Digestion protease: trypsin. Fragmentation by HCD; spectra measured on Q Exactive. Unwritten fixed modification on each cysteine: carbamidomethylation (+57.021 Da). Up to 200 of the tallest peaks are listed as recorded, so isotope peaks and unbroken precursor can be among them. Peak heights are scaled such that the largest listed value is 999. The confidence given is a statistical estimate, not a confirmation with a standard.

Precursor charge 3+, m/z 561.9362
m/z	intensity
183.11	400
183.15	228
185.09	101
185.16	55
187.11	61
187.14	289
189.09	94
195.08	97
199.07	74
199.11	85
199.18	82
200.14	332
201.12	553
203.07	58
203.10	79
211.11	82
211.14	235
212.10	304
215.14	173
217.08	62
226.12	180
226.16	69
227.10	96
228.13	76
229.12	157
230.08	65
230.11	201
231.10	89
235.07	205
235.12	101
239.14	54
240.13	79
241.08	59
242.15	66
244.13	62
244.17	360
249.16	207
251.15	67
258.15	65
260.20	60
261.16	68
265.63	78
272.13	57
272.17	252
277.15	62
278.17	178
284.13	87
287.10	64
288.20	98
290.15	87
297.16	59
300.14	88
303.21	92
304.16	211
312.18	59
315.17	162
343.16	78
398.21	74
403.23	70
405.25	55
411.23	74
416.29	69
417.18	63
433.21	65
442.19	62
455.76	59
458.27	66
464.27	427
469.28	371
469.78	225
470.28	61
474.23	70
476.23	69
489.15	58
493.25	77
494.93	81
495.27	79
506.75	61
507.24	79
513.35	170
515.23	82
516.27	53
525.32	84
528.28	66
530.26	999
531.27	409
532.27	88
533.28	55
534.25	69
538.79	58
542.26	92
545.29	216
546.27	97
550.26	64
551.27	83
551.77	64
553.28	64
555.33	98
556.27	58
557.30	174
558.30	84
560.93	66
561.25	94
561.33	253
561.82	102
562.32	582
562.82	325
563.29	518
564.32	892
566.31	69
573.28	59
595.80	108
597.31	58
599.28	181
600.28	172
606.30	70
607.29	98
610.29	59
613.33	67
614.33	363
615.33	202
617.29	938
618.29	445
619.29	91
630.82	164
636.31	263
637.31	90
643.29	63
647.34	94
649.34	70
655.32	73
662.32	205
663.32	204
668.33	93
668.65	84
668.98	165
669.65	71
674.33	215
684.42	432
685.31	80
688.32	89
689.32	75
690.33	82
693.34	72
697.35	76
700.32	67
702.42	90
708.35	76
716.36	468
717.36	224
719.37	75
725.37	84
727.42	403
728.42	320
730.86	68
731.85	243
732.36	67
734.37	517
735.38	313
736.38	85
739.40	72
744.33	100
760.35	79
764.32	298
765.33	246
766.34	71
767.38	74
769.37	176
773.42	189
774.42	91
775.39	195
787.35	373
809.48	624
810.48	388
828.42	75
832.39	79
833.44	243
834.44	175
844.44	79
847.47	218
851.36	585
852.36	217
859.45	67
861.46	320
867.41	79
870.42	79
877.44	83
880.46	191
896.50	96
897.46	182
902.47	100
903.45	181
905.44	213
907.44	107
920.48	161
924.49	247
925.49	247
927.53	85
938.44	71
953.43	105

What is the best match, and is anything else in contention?
KFLEESVSM[+15.9949]SPEER [near certain, 99%]

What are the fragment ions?
304.16	y2
433.21	y3
530.26	y4
265.63	y4++
617.29	y5
764.32	y6
851.36	y7
647.34	b5
734.37	b6
833.44	b7
920.48	b8
534.25	b9++
599.28	y5-H2O
300.14	y5-H2O++
700.32	y6-CH4SO
417.18	y7-H2O++
315.17	b5-H2O++
716.36	b6-H2O
902.47	b8-H2O
903.45	b8-NH3
531.27	y4 iso1
532.27	y4 iso2
533.28	y4 iso3
618.29	y5 iso1
717.36	b6-H2O iso1
735.38	b6 iso1
736.38	b6 iso2
834.44	b7 iso1
852.36	y7 iso1

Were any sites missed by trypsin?
Yes, 1: after K1.

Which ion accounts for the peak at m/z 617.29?
The peak at m/z 617.29 belongs to y5, i.e. the last 5 residues (SPEER), charge 1+.

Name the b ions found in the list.
b5, b6, b7, b8 and b9.

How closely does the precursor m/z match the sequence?
The m/z calculates to 561.9347, so the error is +2.7 ppm.